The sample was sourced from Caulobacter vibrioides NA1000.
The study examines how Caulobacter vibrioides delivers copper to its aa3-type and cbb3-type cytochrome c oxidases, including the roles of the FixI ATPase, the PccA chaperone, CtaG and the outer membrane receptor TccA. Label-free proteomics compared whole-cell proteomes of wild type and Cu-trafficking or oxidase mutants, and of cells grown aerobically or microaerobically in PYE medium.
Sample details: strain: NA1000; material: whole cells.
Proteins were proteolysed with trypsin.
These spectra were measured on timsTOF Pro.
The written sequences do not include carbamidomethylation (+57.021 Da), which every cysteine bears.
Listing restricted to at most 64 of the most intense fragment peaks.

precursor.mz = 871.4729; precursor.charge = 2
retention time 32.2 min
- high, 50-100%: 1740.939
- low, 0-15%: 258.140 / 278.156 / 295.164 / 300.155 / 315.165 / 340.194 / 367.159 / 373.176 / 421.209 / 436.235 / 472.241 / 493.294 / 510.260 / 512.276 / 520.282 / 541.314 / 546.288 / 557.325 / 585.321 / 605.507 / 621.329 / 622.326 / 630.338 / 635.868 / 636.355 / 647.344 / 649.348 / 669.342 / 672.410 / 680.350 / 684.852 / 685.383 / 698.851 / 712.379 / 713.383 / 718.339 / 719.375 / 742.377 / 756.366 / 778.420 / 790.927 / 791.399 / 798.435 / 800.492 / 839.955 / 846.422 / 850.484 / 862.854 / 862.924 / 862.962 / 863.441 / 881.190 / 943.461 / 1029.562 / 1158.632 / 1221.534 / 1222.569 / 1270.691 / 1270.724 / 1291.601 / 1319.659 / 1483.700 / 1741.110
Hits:
1) SVADVLQNDPTVRVTK - secure
Chemical formula: C74H128N22O26
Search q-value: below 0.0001
Protein match: TonB-dependent receptor (CCNA_03023, A0A0H3CAJ6)
Protein positions: 89-104
Precursor neutral mass: 1740.931 Da
Order not shown by the fragments: S1-V2, N8-D9, P10-T15
Peak identities: 800.492 -> y7, 1029.562 -> y9, 1270.724 -> y11, 635.868 -> y11^2, 685.383 -> y12^2, 778.420 -> y14^2, 258.140 -> b3, 373.176 -> b4, 472.241 -> b5, 585.321 -> b6, 713.383 -> b7, 798.435 -> b15^2, 557.325 -> a6, 862.962 -> precursor-NH3^2